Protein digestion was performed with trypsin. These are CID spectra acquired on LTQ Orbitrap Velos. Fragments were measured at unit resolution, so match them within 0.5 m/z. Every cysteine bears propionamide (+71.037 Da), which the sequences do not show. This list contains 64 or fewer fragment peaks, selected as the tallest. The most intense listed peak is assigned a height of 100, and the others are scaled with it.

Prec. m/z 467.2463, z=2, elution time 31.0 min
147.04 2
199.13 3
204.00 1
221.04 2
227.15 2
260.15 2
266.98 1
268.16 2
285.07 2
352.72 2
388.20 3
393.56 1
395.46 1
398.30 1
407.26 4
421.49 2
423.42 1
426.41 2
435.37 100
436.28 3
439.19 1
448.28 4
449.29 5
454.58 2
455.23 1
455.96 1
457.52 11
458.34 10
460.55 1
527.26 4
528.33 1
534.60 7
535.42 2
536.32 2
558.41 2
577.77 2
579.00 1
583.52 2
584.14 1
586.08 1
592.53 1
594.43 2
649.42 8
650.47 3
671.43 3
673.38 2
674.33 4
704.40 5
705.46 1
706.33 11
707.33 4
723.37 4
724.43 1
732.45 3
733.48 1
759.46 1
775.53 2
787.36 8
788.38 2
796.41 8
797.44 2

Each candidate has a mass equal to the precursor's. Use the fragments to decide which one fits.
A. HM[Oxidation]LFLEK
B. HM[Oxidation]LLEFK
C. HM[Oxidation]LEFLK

(C)

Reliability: near certain
Ions assigned: 787.36 (b6); 649.42 (y5); 796.41 (y6); 407.26 (y3); 674.33 (b5); 527.26 (b4); 650.47 (y5 isotope); 797.44 (y6 isotope); 788.38 (b6 isotope); 285.07 (b2); 528.33 (b4 isotope)